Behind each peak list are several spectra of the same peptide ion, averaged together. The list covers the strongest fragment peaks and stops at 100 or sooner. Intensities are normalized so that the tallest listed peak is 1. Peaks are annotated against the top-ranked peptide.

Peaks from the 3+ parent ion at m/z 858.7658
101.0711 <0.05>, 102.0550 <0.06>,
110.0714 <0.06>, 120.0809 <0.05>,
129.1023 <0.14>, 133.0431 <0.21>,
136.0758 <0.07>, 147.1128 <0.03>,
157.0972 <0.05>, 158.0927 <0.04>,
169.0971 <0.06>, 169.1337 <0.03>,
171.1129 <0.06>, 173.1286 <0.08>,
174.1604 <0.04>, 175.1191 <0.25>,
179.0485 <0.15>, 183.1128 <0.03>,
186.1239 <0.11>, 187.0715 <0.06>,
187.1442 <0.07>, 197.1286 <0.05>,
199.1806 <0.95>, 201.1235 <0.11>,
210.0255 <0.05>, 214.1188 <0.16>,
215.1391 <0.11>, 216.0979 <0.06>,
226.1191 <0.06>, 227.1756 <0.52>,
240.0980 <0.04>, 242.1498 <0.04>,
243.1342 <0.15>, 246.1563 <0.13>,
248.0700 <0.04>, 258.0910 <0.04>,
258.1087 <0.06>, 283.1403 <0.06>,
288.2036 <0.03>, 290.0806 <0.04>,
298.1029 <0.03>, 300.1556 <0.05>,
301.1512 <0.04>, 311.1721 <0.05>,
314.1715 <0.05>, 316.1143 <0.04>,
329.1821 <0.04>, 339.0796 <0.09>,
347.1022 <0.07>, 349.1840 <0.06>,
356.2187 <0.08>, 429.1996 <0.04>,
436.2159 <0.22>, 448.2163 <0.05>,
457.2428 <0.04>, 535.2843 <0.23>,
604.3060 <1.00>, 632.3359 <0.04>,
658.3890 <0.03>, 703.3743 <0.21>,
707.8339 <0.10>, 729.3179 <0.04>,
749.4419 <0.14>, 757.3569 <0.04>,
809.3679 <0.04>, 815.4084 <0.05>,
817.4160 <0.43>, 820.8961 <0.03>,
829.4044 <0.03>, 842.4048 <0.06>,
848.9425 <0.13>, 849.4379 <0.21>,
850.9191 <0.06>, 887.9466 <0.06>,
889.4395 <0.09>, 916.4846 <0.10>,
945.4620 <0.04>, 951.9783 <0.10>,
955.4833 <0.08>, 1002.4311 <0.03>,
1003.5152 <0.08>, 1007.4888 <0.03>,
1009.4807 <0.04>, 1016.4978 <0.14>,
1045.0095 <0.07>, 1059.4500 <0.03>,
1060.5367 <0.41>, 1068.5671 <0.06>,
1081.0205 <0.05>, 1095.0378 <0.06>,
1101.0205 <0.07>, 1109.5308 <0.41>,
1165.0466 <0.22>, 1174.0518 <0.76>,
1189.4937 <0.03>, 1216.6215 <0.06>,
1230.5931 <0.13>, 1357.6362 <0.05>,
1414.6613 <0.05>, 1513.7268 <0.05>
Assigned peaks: y1 +R 175.1191, y3 +SS 349.1840, y4 +S 436.2159, y5 +V 535.2843, y8 +NIS 849.4379, b2 +LL 227.1756, b3 +E 356.2187, y1-NH3 158.0927, y6-H2O 604.3060, a2 199.1806, int(GVG) 214.1188, int(EGE-H2O) 298.1029, int(LEG) 300.1556, int(PVN) 311.1721, int(EGE) 316.1143, int(C(cam)EG) 347.1022, int(LEGE) 429.1996, imm. E 102.0550, imm. C(cam) 133.0431
Peptide candidates:
- LLEGEESRLC(cam)EGVGPVNISVSSSR	fairly high
Modified residues: carbamidomethylation on C10
Calculated monoisotopic mass: 2573.2755 Da
Matched intensity: 37%
Order not shown by the fragments: G4-V16, N17-S19

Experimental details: In terms of species, the sample is from Homo sapiens. Fragmentation mode: HCD.